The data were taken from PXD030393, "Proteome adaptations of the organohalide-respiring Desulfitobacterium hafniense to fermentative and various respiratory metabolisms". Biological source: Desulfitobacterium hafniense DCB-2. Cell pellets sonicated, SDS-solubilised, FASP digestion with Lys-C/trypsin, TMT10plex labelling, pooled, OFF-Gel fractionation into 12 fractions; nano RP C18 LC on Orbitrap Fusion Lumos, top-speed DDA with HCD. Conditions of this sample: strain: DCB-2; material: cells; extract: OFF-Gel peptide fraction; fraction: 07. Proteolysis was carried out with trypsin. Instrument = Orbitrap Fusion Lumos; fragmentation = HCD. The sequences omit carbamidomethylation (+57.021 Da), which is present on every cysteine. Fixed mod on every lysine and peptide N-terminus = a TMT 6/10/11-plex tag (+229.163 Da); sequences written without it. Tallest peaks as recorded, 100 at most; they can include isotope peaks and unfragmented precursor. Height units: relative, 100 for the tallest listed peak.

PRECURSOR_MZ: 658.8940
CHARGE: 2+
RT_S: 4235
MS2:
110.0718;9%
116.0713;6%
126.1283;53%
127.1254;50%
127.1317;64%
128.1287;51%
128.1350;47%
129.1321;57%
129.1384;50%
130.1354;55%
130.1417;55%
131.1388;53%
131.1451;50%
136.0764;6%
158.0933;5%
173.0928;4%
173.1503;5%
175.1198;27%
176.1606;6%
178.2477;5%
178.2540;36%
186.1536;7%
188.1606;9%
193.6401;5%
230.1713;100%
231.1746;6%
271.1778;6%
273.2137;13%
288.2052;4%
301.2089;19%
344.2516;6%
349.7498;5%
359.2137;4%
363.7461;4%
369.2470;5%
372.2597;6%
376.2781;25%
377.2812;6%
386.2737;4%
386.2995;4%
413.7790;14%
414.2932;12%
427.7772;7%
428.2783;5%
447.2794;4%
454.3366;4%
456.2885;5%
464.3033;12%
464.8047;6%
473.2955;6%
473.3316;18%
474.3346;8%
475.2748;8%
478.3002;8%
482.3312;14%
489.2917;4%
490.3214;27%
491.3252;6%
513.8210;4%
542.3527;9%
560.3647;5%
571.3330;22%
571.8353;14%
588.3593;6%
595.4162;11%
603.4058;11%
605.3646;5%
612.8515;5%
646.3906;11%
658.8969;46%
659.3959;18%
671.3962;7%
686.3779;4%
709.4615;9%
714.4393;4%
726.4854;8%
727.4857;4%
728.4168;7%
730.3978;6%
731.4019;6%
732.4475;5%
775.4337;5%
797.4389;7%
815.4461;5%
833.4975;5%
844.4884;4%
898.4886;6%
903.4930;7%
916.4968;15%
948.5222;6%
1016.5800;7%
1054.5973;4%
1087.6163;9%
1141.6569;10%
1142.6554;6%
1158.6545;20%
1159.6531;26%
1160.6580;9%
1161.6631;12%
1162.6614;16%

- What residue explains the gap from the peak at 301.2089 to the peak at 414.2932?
  The spacing of 113.0843 matches leucine or isoleucine (L/I), whose residue mass is 113.0841.

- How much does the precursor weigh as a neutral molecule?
  With 1.00728 as the proton mass, (m/z − 1.00728) × 2 = 1315.773 Da.

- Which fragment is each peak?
  y1 (175.1198); y2 (288.2052); y6 (646.3906); y7 (775.4337); y8 (903.4930); y9 (1016.5800); b1 (301.2089); b2 (414.2932); b3 (542.3527); b4 (671.3962); b5 (728.4168); b6 (815.4461); b7 (916.4968); y1-NH3 (158.0933); y2-NH3 (271.1778); b6-H2O (797.4389); b7-H2O (898.4886); a1 (273.2137); a2 (386.2995); prec(2+) (658.8969); cleaved tag (230.1713); reporter (126.1283); reporter (127.1254); reporter (127.1317); reporter (128.1287); reporter (128.1350); reporter (129.1321); reporter (129.1384); reporter (130.1354); reporter (130.1417); reporter (131.1388); reporter (131.1451); cleaved tag M+1 (231.1746); prec(2+) M+1 (659.3959)

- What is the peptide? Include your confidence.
  - AIQEGSTIIR: confident, 99%

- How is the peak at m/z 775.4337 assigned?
  That peak, m/z 775.4337, is y7: the last 7 residues (EGSTIIR), charge 1+.

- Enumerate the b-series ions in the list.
  b1, b2, b3, b4, b5, b6 and b7.

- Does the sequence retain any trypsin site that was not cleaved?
  None were missed.